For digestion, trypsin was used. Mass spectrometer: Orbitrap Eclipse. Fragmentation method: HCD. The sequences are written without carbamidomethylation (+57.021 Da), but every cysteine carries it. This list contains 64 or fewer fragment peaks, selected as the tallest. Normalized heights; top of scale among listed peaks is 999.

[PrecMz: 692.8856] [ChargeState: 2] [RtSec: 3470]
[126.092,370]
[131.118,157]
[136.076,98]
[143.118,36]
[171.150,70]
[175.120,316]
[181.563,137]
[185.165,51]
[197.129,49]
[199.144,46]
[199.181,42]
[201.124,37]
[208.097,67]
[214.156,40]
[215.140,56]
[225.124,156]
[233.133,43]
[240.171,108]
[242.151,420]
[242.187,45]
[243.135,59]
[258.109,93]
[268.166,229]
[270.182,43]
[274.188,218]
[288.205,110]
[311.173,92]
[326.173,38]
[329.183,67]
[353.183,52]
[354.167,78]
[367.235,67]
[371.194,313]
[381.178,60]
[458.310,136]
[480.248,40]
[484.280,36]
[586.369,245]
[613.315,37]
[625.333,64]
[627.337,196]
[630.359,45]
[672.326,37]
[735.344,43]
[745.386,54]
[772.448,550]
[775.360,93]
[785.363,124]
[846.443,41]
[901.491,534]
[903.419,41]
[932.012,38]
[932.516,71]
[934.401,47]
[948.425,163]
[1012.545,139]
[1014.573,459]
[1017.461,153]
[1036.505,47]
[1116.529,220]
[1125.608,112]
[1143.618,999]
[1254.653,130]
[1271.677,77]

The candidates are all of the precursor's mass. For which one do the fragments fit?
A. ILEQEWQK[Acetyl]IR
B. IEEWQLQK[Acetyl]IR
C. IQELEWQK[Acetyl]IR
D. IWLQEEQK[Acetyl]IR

Choice C, IQELEWQK[Acetyl]IR.

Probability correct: 0.99
Labelled peaks: 126.092: immonium K(ac)-NH3; 143.118: immonium K(ac); 175.120: y(1); 214.156: a(2); 215.140: internal EL-CO; 225.124: b(2)-NH3; 242.151: b(2); 243.135: internal EL; 258.109: internal QE; 288.205: y(2); 353.183: b(3)-H2O; 354.167: b(3)-NH3; 371.194: b(3); 458.310: y(3); 484.280: b(4); 586.369: y(4); 613.315: b(5); 627.337: y(9)-H2O++; 772.448: y(5); 901.491: y(6); 1014.573: y(7); 1125.608: y(8)-H2O; 1143.618: y(8); 1254.653: y(9)-NH3; 1271.677: y(9)